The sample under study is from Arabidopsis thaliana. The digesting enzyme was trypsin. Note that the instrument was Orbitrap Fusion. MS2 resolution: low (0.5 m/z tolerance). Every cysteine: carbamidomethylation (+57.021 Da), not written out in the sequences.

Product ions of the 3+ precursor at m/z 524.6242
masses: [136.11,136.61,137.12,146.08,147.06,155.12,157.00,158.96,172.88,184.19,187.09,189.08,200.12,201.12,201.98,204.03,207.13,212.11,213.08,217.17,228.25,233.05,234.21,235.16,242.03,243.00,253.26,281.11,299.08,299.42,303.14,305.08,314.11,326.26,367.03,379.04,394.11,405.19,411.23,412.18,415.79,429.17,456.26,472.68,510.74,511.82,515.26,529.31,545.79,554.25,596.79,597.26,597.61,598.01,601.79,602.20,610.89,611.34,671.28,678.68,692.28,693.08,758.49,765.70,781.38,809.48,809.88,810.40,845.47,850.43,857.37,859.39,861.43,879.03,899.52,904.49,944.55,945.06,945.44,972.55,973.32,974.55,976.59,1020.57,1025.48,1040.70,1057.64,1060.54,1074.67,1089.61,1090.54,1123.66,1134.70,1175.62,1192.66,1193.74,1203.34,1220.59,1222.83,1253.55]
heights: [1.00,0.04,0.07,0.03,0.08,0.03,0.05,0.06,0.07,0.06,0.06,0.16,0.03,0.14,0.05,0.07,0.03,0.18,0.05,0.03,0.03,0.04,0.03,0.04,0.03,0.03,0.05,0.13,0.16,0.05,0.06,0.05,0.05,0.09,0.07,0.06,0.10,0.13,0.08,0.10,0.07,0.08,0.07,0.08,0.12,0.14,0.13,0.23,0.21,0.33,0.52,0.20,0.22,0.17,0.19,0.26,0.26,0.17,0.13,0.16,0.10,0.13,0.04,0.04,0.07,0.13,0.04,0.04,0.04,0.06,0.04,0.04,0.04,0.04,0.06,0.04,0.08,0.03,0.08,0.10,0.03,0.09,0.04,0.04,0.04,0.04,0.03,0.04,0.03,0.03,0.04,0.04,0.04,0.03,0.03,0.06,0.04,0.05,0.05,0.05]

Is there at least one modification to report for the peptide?
No, nothing to report.

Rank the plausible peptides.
{"RTFKLPNSIYYVA": 0.98}

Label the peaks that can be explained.
imm. Y at 136.11; y2+ at 189.08; b3+ at 405.19; b8++ at 472.68; y4+ at 515.26; b9++ at 529.31; b10-H2O++ at 601.79; b10++ at 610.89; b11++ at 692.28; b7+ at 857.37; b8+ at 944.55; b9+ at 1057.64; b10+ at 1220.59

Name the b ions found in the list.
b3, b7, b8, b9, b10 and b11.

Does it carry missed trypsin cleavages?
Yes: after R1 and K4 (2 in all).

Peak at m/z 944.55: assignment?
It is b8+ at m/z 944.55: the first 8 residues (RTFKLPNS), charge 1+.